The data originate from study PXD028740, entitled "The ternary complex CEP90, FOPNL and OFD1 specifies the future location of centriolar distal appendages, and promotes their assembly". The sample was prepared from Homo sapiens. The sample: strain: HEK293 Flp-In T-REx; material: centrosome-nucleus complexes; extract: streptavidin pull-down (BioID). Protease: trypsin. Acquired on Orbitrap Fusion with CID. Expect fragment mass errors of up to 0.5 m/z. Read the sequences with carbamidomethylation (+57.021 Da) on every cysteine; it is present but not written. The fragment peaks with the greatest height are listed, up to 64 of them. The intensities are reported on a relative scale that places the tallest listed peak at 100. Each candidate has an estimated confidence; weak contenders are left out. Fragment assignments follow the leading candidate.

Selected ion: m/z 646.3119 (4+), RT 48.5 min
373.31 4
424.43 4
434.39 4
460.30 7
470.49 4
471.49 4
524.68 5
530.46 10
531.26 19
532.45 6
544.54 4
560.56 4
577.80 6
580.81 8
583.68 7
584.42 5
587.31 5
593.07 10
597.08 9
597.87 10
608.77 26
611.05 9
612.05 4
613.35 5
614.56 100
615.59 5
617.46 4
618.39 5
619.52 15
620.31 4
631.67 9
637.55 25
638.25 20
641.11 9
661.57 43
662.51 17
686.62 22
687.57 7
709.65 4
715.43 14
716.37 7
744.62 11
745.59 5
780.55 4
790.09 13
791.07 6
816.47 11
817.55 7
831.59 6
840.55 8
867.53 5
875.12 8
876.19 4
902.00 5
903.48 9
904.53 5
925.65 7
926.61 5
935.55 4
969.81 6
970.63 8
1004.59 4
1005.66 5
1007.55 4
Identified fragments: 373.31 y3+ | 460.30 y4+ | 531.26 y5+ | 715.43 y7+ | 816.47 y8+ | 903.48 y9+ | 1004.59 y10+ | 631.67 y12++ | 597.08 b10++ | 661.57 b11++ | 790.09 b13++ | 840.55 b14++ | 817.55 y8+ isotope | 904.53 y9+ isotope
Peptide matches: {"HIKEEPLSEEEPCTSTAIASPEK": "99%"}
Modified residues: only the fixed ones | Molecular formula: C109H176N28O42S | Monoisotopic mass: 2581.2218 Da | Precursor error: -1.3 ppm | Matched intensity: 26% | Backbone bonds with an ion: 9 of 22 | From protein: Nucleolar protein 58 (NOP58, Q9Y2X3) | Taxon: Homo sapiens | Measured neutral mass: 2581.218 Da